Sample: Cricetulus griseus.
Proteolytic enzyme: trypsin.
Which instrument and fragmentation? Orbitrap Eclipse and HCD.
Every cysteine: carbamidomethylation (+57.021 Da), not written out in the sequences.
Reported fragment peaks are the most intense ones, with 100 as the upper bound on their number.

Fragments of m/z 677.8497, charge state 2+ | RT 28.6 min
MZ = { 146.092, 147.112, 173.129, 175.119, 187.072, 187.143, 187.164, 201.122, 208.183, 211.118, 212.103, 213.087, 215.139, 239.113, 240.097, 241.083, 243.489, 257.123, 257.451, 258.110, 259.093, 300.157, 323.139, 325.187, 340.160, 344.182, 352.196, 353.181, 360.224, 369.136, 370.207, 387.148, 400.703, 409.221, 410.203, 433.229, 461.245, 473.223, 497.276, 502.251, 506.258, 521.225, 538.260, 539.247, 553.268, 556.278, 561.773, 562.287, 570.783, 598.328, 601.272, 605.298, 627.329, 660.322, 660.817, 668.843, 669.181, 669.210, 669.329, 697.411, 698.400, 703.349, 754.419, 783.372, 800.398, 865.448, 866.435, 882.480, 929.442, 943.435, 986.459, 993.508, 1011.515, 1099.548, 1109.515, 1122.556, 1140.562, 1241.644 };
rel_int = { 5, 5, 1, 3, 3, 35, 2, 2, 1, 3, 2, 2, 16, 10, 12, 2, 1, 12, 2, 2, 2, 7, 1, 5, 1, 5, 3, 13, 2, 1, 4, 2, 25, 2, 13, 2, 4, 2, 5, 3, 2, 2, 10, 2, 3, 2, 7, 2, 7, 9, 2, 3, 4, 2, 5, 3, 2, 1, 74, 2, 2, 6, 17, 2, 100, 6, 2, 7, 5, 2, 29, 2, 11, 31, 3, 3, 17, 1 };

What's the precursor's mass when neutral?
The value is 1353.685 Da, the product of (m/z − 1.00728) and 2.

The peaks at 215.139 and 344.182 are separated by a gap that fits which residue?
It works out to 129.043, which fits glutamate (E) (residue mass 129.043).

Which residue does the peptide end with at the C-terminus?
Lysine [K].

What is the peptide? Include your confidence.
#1 TLEEQGVTHNVK - confident, 99%

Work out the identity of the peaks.
147.112 = y1; 173.129 = internal VT-CO; 187.143 = a2; 201.122 = internal VT; 211.118 = internal TH-CO; 215.139 = b2; 239.113 = internal TH; 240.097 = internal EQ-H2O; 241.083 = internal EE-H2O; 258.110 = internal EQ; 259.093 = internal EE; 344.182 = b3; 360.224 = y3; 387.148 = internal EEQ; 433.229 = y8-NH3++; 473.223 = b4; 497.276 = y4; 506.258 = y9++; 561.773 = y10-H2O++; 570.783 = y10++; 598.328 = y5; 601.272 = b5; 627.329 = y11++; 668.843 = precursor-H2O++; 669.329 = precursor-NH3++; 697.411 = y6; 754.419 = y7; 865.448 = y8-NH3; 882.480 = y8; 993.508 = y9-H2O; 1011.515 = y9; 1109.515 = b10; 1122.556 = y10-H2O; 1140.562 = y10

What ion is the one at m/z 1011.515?
Peak at m/z 1011.515, assigned y9: the last 9 residues (EQGVTHNVK), charge 1+.

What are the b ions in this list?
b2, b3, b4, b5 and b10.

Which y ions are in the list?
y1, y3, y4, y5, y6, y7, y8, y9, y10 and y11.